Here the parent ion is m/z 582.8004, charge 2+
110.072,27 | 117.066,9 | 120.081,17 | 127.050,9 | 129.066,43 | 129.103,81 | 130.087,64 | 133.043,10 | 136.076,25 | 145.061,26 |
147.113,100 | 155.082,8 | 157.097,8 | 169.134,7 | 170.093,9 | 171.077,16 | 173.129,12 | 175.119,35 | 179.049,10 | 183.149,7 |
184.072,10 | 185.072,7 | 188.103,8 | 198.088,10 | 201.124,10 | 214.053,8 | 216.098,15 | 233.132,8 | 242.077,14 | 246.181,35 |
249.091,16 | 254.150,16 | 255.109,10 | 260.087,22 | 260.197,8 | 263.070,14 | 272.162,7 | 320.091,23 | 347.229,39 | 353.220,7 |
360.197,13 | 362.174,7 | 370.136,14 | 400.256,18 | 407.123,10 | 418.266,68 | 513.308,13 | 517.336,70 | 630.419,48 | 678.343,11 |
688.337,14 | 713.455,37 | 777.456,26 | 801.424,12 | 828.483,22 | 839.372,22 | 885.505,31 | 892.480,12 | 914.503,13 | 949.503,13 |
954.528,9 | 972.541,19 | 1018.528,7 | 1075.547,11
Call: AGSGDM(+15.99)IVATVK [99%]
PTMs: oxidation on M6
Mass error: +0.5 ppm
Matched intensity: 74%
Bonds covered: 10 of 11
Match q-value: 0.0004
From protein: Large ribosomal subunit protein uL14 (LOC118279949, Q962Y9)
Position in protein: 55-66
Specificity: one end was not made by the enzyme
Ions assigned: {"y1": 147.113, "y2": 246.181, "y3": 347.229, "y4": 418.266, "y5": 517.336, "y6": 630.419, "y7": 777.456, "y8": 892.480, "y9": 949.503, "b2": 129.066, "b3": 216.098, "y1-H2O": 129.103, "y1-NH3": 130.087, "y4-H2O": 400.256, "y7-CH4SO": 713.455, "y8-CH4SO": 828.483, "y9-CH4SO": 885.505, "y10-CH4SO": 972.541, "y10-H2O": 1018.528, "y11-H2O": 1075.547, "b3-H2O": 198.088, "b4-H2O": 255.109, "b5-H2O": 370.136, "a3": 188.103, "GS-CO internal": 117.066, "GS-H2O internal": 127.050, "GS internal": 145.061, "TV-CO internal": 173.129, "TV internal": 201.124, "SGD-H2O internal": 242.077, "VAT-H2O internal": 254.150, "SGD internal": 260.087, "DM(+15.99) internal": 263.070, "VAT internal": 272.162, "GDM(+15.99) internal": 320.091, "M(+15.99)IV internal": 360.197, "SGDM(+15.99) internal": 407.123}

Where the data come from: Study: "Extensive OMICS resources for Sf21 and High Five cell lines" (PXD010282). The study's record names Spodoptera frugiperda and Trichoplusia ni. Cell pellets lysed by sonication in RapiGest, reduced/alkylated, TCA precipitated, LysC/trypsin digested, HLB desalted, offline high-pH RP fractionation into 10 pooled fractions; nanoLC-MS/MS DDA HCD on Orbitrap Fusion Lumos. Sample conditions: strain: Sf21; material: cells; extract: tryptic peptides, high pH reversed-phase prefractionated; method: MaxQuant Andromeda peak list, HCD FTMS. The digestion used trypsin. Fragments with a clear isotope pattern were recalculated as singly charged ions.